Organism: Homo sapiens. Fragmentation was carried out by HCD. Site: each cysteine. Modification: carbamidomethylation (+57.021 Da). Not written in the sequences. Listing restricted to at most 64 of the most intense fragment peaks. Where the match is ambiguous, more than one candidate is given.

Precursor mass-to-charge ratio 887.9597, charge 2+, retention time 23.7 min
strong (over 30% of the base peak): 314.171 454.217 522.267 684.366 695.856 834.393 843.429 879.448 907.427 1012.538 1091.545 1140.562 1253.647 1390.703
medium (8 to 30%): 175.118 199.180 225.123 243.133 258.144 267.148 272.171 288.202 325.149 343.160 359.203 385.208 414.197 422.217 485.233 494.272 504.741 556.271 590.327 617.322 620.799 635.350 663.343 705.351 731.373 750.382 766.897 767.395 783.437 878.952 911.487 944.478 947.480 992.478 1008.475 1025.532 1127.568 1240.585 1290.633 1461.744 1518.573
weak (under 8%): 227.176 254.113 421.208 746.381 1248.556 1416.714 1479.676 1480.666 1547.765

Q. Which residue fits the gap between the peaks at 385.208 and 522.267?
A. For a gap of 137.059, the match is histidine (H), with residue mass 137.059.

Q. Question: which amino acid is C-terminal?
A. That is arginine (R).

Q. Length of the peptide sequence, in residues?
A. 16 residues long.

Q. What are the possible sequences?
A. {"(+42.01)-SIAAHLDNQVPVESPR": "very high, 99%"}

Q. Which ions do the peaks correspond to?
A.
y1+: 175.118
b2-H2O+: 225.123
b2+: 243.133
y2+: 272.171
b3+: 314.171
int LDN: 343.160
y3+: 359.203
b4+: 385.208
a5+: 494.272
b5+: 522.267
b6+: 635.350
y6+: 684.366
y12++: 695.856
y13++: 731.373
b7+: 750.382
y14++: 766.897
y14++ iso1: 767.395
y7+: 783.437
parent-H2O++: 878.952
parent-NH3++: 879.448
y8+: 911.487
b9+: 992.478
y9+: 1025.532
b10+: 1091.545
y10+: 1140.562
y11+: 1253.647
y12+: 1390.703
b13+: 1416.714
y13+: 1461.744

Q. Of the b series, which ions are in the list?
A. b2, b3, b4, b5, b6, b7, b9, b10 and b13.